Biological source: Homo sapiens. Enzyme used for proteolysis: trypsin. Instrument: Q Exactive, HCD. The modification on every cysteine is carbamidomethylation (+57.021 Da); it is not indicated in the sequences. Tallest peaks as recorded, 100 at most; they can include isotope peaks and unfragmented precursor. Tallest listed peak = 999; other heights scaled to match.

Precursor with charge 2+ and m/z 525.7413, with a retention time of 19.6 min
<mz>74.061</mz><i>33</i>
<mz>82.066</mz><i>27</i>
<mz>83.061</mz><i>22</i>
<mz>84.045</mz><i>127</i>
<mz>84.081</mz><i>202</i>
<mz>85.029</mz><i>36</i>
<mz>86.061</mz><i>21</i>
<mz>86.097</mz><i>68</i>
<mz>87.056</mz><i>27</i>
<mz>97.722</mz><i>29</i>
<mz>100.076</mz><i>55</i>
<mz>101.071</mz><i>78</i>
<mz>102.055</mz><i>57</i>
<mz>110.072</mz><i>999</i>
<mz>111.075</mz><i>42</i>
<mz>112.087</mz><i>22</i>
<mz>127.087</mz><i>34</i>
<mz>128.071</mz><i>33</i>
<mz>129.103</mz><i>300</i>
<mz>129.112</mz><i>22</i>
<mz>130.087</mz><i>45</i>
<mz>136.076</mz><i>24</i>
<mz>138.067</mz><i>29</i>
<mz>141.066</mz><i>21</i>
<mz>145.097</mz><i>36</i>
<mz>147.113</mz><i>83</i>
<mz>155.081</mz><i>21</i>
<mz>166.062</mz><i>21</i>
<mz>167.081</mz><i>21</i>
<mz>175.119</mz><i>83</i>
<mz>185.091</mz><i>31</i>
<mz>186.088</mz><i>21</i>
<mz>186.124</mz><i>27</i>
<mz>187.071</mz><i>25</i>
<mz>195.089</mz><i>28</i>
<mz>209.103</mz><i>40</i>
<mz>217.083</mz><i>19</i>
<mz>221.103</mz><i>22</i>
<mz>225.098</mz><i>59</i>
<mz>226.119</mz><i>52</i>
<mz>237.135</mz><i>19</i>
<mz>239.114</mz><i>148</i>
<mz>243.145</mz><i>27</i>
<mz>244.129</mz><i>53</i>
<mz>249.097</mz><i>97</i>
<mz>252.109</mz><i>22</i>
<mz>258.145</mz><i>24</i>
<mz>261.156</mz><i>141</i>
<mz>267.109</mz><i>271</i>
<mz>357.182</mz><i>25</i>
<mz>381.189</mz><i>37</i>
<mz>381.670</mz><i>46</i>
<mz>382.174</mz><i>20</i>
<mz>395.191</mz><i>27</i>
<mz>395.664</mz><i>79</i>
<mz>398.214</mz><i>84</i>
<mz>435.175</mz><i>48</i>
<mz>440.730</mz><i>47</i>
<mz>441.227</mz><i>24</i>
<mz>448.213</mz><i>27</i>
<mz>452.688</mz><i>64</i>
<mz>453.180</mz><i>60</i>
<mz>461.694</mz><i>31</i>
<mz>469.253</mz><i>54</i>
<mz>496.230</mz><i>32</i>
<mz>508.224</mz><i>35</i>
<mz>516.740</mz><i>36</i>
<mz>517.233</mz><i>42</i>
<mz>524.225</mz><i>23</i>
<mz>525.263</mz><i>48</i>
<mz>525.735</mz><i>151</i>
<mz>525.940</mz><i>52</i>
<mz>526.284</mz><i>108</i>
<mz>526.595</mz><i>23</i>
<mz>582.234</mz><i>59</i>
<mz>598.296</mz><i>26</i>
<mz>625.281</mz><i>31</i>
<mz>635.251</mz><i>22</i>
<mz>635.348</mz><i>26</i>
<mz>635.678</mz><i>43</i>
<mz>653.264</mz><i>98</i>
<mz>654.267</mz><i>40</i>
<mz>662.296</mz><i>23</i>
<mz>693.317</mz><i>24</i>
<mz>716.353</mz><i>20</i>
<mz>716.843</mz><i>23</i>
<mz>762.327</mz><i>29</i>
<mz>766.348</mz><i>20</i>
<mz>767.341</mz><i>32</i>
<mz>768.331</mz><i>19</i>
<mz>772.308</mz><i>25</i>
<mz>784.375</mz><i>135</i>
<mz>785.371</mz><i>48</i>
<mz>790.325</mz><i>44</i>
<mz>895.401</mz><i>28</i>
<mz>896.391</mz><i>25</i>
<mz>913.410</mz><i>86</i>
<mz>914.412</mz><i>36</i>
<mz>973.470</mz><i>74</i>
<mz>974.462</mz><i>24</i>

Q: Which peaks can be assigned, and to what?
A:
y1: 147.113
y2: 261.156
y3: 398.214
y4: 469.253
y5: 598.296
y6: 784.375
y7: 913.410
b2: 267.109
b3: 453.180
b4: 582.234
b5: 653.264
b6: 790.325
b6++: 395.664
b7++: 452.688
y1-H2O: 129.103
y1-NH3: 130.087
y2-H2O: 243.145
y2-NH3: 244.129
y3-NH3: 381.189
y6-H2O: 766.348
y6-NH3: 767.341
y7-H2O: 895.401
y7-NH3: 896.391
y7-H2O++: 448.213
b2-H2O: 249.097
b3-H2O: 435.175
b5-H2O: 635.251
b6-H2O: 772.308
a2: 239.114
a6: 762.327
prec-H2O++: 516.740
prec-NH3++: 517.233
internal-AH: 209.103
internal-HN: 252.109
internal-WEAH: 524.225
E-H2O immonium: 84.045
K-NH3 immonium: 84.081
N immonium: 87.056
E immonium: 102.055
H immonium: 110.072
H immonium isotope: 111.075
b5 isotope: 654.267
y7 isotope: 914.412

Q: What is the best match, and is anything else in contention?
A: HEWEAHNK
Confidence: 0.99
Alternatives: none

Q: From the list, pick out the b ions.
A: b2, b3, b4, b5, b6 and b7.

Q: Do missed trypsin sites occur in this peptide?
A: No.

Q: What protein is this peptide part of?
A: Spectrin beta chain, non-erythrocytic 1 (SPTBN1, Q01082), residues 2208 to 2215.

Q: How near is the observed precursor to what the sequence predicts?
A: The theoretical m/z is 525.7412, which gives an error of +0.1 ppm.